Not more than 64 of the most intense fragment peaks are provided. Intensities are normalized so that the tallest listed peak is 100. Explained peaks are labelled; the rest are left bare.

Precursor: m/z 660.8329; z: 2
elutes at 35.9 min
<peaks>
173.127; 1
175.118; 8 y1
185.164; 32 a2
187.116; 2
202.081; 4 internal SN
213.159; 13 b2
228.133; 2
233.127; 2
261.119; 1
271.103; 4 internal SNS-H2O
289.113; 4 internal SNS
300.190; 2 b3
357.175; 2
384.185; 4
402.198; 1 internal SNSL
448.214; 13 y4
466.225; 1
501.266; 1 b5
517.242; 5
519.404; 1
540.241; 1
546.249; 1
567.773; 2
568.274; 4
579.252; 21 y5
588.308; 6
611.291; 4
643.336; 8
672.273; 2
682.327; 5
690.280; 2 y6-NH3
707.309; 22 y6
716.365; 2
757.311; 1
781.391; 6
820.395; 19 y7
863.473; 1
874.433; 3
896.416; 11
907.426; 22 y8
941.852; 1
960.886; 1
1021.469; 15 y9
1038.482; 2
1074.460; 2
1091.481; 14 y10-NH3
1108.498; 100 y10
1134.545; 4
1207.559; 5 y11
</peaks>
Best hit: LVSNSLQMGTDR [confident, 99%]
PTMs: none | Molecular formula: C53H93N17O20S | Precursor error: +0.7 ppm | Intensity explained: 78% | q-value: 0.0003 | Order not fixed by the main ion series: G9-D11

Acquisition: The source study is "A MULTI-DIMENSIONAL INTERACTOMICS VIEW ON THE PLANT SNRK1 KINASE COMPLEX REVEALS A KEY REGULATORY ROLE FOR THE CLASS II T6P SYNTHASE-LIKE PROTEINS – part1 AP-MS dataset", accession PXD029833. This one is from Arabidopsis thaliana. The study maps the protein interaction landscape of the plant SnRK1 kinase complex in Arabidopsis. This part holds affinity purification–mass spectrometry runs of GSrhino-tagged SnRK1 subunits and interactors, expressed in cell cultures or seedlings, with some experiments using DSP cross-linking or digitonin. Proteolytic enzyme: trypsin.